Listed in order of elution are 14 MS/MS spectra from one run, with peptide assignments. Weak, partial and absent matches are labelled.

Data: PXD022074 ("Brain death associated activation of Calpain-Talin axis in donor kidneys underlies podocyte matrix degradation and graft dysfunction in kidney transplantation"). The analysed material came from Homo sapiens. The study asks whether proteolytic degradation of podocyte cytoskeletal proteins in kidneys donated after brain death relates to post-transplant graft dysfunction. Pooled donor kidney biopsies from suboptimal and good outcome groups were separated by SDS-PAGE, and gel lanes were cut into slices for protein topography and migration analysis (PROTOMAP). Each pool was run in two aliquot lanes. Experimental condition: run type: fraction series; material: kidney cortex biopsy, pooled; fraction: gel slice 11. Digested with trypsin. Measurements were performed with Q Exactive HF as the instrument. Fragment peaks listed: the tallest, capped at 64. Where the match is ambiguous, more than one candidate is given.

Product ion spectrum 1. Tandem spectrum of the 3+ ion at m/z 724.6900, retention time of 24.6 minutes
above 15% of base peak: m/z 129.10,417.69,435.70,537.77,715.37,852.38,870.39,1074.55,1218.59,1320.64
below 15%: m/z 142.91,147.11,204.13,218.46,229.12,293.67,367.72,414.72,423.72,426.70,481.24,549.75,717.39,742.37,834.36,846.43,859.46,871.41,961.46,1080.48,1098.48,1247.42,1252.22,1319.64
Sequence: KEYTDC[Carbamidomethyl]VVTLSAFATEAHK selected as M+2 (60%)
Fragment ions: 147.11 is y1, 961.46 is y9, 481.24 is y9^2, 1074.55 is y10, 537.77 is y10^2

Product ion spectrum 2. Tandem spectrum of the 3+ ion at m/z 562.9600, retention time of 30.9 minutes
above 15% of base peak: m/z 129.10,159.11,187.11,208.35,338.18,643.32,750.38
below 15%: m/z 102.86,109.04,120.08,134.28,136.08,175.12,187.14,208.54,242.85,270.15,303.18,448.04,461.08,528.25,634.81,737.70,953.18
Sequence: SVTLPTHRETPEYR selected as M+1 (90%)
Calculated monoisotopic mass: 1684.8533 Da; Bond coverage: 4 of 13; Source protein: Acyl-coenzyme A thioesterase 11 (ACOT11, Q8WXI4); Order taken from the database: S1-V2, T3-L4, P5-E12
Fragment ions: 175.12 is y1, 338.18 is y2, 643.32 is y10^2, 750.38 is y12^2, 187.11 is b2, 634.81 is y10-NH3^2, 270.15 is b3-H2O, 159.11 is a2, 136.08 is immonium Y

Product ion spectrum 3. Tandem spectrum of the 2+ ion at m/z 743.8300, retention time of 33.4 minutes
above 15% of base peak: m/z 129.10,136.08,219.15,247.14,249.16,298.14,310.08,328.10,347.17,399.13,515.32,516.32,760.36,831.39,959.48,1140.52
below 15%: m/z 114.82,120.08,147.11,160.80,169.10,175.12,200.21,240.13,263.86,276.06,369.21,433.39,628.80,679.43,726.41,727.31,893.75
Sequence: C[Pyro-carbamidomethyl]SPAEKAGLQDGDR (75%)
Fragment ions: 175.12 is y1, 347.17 is y3, 760.36 is y7, 831.39 is y8, 959.48 is y9, 328.10 is b3, 399.13 is b4, 727.31 is b7, 310.08 is b3-H2O, 169.10 is int(PA), 298.14 is int(PAE)

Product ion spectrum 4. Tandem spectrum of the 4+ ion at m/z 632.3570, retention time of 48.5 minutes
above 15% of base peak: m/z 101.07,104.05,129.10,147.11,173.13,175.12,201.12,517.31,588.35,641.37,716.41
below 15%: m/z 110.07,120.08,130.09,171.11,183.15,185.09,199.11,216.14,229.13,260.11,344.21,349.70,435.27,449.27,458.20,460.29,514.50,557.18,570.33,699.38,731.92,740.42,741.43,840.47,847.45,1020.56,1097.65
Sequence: SLLSSASATVGHGLTAVKEKAGATLR selected as M+1 (60%)
Fragment ions: 175.12 is y1, 460.29 is y4, 517.31 is y5, 588.35 is y6, 201.12 is b2, 570.33 is y6-H2O, 173.13 is a2, 171.11 is int(GL), 110.07 is immonium H

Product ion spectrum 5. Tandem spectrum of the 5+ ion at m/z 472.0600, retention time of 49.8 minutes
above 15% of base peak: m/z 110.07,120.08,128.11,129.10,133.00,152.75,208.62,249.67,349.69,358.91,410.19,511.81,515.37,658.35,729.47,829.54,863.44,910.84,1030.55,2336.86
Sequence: INGVFVDKEEHMQVVDLVRK selected as M+1 (45%); IN[Deamidated]GVFVDKEEHMQVVDLVRK (15%)
Fragment ions under the best match: 515.37 is y4, 729.47 is y6, 863.44 is b15^2, 129.10 is y1-H2O, 249.67 is y4-NH3^2, 110.07 is immonium H, 120.08 is immonium F

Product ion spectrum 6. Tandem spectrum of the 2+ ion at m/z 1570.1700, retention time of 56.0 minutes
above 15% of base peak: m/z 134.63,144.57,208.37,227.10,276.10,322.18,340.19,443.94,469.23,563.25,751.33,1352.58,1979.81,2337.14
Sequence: YDQGVEPELEPADDLDGGTEEQGEQDFR selected as M+1 (60%)
Fragment ions: 322.18 is y2, 751.33 is y6, 1352.58 is y12, 563.25 is b5, 227.10 is int(EP), 340.19 is int(PEL), 469.23 is int(EPEL)

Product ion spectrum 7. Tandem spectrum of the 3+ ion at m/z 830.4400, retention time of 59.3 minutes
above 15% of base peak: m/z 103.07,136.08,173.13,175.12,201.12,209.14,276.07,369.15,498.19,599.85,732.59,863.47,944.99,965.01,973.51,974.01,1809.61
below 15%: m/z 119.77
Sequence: SLDNLGYNLYHPLGSELASIRR selected as M+1 (85%)
Calculated monoisotopic mass: 2487.2870 Da; Bond coverage: 6 of 21; Source protein: Plasmalemma vesicle-associated protein (PLVAP, Q9BX97); Order taken from the database: S1-L2, D3-L5, N8-H11, P12-R21
Fragment ions: 175.12 is y1, 599.85 is y11^2, 863.47 is y15^2, 944.99 is y16^2, 973.51 is y17^2, 201.12 is b2, 965.01 is y17-NH3^2, 173.13 is a2, 136.08 is immonium Y, 974.01 is y17^2 13C

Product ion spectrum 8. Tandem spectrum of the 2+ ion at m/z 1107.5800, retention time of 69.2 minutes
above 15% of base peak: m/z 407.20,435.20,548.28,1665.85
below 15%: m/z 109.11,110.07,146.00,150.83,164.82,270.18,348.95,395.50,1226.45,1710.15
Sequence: YRDLLFGSGSWPRPYLTGK selected as M+1 (55%)
Fragment ions: 1665.85 is y15, 435.20 is b3, 548.28 is b4, 407.20 is a3

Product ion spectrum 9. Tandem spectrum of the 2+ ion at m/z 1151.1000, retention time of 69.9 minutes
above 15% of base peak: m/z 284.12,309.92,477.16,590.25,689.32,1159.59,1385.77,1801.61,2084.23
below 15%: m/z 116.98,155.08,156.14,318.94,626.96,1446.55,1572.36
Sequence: [Acetyl]-DFDGLVQVIIPQDESAASVKK (40%)
Fragment ions: 1159.59 is y11, 1385.77 is y13, 477.16 is b4, 590.25 is b5, 689.32 is b6

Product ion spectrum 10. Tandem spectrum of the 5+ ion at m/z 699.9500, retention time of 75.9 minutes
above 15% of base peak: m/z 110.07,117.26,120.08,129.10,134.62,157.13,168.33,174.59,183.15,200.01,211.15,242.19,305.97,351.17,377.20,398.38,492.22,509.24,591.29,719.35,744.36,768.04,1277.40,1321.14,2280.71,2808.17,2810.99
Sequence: LC[Carbamidomethyl]DLHAIHGILTNSGDFLHDAFLSGAQVDMAR selected as M+1 (55%)
Fragment ions: 377.20 is y3, 492.22 is y4, 591.29 is y5, 719.35 is y6, 509.24 is b9^2, 351.17 is y6-H2O^2, 110.07 is immonium H, 120.08 is immonium F

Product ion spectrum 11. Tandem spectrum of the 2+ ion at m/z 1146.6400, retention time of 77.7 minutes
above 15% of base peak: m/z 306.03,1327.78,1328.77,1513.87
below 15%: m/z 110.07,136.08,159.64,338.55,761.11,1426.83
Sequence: LTYTAEVSVPKELVALMSAIR selected as M+1 (60%)
Fragment ions: 1327.78 is y12, 1426.83 is y13, 1513.87 is y14, 136.08 is immonium Y

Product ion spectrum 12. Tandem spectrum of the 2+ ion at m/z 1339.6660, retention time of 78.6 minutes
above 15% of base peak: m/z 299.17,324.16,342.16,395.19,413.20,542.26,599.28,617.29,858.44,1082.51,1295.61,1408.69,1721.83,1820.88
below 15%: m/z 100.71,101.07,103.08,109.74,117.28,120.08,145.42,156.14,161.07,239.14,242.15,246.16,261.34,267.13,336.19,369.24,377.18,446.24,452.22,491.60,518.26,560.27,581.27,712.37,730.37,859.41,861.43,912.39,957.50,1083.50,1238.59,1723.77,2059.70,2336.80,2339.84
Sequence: [Acetyl]-ELGAFGLQVPSELGGVGLC[Carbamidomethyl]NTQYAR (85%)
Calculated monoisotopic mass: 2677.3170 Da; Bond coverage: 13 of 24; Source protein: Very long-chain specific acyl-CoA dehydrogenase, mitochondrial (ACADVL, P49748); Order taken from the database: E1-G3, P10-E12, G15-V16, G17-L18, C19-Y23, A24-R25
Fragment ions: 246.16 is y2, 912.39 is y7, 1082.51 is y9, 1238.59 is y11, 1295.61 is y12, 1408.69 is y13, 1721.83 is y16, 861.43 is y16^2, 1820.88 is y17, 342.16 is b3, 413.20 is b4, 560.27 is b5, 617.29 is b6, 730.37 is b7, 858.44 is b8, 957.50 is b9, 267.13 is b2-H2O, 324.16 is b3-H2O, 395.19 is b4-H2O, 542.26 is b5-H2O, 599.28 is b6-H2O, 712.37 is b7-H2O, 242.15 is int(LQ), 299.17 is int(GLQ), 446.24 is int(FGLQ), 101.07 is immonium Q, 120.08 is immonium F

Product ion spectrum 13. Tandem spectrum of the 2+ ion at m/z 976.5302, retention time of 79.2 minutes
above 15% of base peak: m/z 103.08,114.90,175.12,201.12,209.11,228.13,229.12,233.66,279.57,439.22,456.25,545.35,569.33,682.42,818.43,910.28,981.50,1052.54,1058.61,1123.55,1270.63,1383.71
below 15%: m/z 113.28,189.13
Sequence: [Acetyl]-SVINLLFAAYTGDVSALR (85%)
Calculated monoisotopic mass: 1951.0415 Da; Bond coverage: 10 of 17; Source protein: Glutaminase kidney isoform, mitochondrial (GLS, O94925); Order taken from the database: S1-V2, I3-N4, T11-D13, V14-L17
Fragment ions: 175.12 is y1, 545.35 is y5, 818.43 is y8, 981.50 is y9, 1052.54 is y10, 1123.55 is y11, 1270.63 is y12, 1383.71 is y13, 229.12 is b2, 456.25 is b4, 569.33 is b5, 682.42 is b6, 439.22 is b4-NH3, 201.12 is a2, 228.13 is int(IN)

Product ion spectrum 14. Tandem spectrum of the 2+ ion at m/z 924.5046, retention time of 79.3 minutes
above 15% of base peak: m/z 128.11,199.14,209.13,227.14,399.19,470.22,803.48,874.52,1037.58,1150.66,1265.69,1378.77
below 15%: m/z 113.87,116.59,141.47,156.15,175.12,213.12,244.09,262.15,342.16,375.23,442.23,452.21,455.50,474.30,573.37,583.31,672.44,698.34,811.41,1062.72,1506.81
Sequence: [Acetyl]-LADGAIDLYAMVVVLSR (90%)
Calculated monoisotopic mass: 1846.9863 Da; Bond coverage: 15 of 16; Source protein: Very long-chain specific acyl-CoA dehydrogenase, mitochondrial (ACADVL, P49748); Order taken from the database: L1-A2
Fragment ions: 175.12 is y1, 262.15 is y2, 375.23 is y3, 474.30 is y4, 573.37 is y5, 672.44 is y6, 803.48 is y7, 874.52 is y8, 1037.58 is y9, 1150.66 is y10, 1265.69 is y11, 1378.77 is y12, 1506.81 is y14, 227.14 is b2, 342.16 is b3, 399.19 is b4, 470.22 is b5, 583.31 is b6, 698.34 is b7, 811.41 is b8, 209.13 is b2-H2O, 452.21 is b5-H2O, 128.11 is a1, 199.14 is a2, 442.23 is a5, 244.09 is int(ADG)